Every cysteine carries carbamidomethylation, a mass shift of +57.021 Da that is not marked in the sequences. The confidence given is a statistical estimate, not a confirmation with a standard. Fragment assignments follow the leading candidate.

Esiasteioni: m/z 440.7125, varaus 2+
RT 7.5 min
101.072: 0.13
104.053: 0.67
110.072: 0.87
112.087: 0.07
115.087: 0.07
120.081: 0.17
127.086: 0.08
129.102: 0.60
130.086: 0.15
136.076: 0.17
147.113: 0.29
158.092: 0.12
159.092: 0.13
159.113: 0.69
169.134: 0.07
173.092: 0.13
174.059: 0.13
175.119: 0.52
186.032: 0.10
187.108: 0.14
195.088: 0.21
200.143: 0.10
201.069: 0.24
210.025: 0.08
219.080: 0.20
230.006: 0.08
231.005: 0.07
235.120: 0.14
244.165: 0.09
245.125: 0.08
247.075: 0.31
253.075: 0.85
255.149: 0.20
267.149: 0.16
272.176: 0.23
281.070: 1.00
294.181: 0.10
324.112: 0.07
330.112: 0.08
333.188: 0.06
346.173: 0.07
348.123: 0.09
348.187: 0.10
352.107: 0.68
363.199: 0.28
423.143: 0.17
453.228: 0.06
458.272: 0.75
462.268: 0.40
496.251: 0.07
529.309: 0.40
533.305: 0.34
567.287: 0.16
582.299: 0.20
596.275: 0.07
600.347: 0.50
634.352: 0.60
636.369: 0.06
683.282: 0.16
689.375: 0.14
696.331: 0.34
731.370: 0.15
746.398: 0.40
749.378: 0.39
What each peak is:
ion	m/z
y1 +R	175.119
y3 +ST	363.199
y4 +V	462.268
y5 +A	533.305
y6 +T	634.352
y7 +D	749.378
b2 +MD	247.075
b3 +T	348.123
y1-NH3	158.092
y3-NH3	346.173
y7-H2O	731.370
b3-H2O	330.112
a2	219.080
imm M	104.053
imm R-NH3	112.087
Candidate peptides:
1) MDTAVSTR 99%
PTMs: none | Precursor error: -1.8 ppm | Share of listed intensity explained: 26% | Bonds covered: 6 of 7 | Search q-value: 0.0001 | Precursor neutral mass: 879.410 Da

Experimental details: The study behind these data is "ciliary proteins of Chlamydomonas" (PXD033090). Source species: Chlamydomonas reinhardtii. Experimental condition: strain: 21gr (CC-1690, mt+); genotype: wild type; material: cilia. Peptides were generated by digestion with trypsin. Recorded with HCD fragmentation (instrument: Q Exactive HF).